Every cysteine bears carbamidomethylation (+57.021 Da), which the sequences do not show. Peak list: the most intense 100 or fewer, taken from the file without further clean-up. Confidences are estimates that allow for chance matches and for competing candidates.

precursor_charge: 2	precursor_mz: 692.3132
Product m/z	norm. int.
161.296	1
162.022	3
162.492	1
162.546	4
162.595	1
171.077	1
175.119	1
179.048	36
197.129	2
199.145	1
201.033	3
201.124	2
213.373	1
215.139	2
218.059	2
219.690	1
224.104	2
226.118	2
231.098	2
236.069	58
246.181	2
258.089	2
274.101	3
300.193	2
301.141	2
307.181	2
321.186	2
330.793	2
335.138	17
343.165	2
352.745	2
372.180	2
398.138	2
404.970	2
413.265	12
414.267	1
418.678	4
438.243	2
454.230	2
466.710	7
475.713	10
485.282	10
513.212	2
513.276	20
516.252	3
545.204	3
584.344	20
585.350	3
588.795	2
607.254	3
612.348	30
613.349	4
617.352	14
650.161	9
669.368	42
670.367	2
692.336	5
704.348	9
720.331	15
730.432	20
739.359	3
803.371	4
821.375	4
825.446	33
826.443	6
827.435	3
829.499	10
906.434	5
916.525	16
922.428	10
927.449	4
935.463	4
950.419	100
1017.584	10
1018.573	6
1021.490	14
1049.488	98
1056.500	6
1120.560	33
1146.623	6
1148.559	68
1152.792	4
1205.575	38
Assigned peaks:
- 179.048: y1
- 236.069: y2
- 335.138: y3
- 720.331: b6
- 821.375: b7
- 950.419: b8
- 475.713: b8²⁺
- 1049.488: b9
- 1148.559: b10
- 1205.575: b11
- 218.059: y2-H2O
- 922.428: y8-H2O
- 803.371: b7-H2O
- 466.710: b8-H2O²⁺
- 692.336: a6
- 1021.490: a9
- 1120.560: a10
- 197.129: internal IT-H2O
- 199.145: internal VV
- 215.139: internal IT
- 231.098: internal TE
Interpretation: DGRDYITEVVGC
Conf.: 0.99
Calculated mass: 1382.6136 Da
Mass error: -1.3 ppm
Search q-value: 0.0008
Peptide ends: one end was not made by the enzyme
Order not fixed by the main ion series: D1-I6

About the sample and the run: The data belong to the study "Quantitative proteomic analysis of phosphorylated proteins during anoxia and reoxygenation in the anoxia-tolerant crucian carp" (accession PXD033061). Taxon: Carassius carassius. Sample conditions: material: brain; extract: phosphopeptides (TiO2 enrichment). Protein digestion was performed with trypsin. The mass spectrometer was Q Exactive.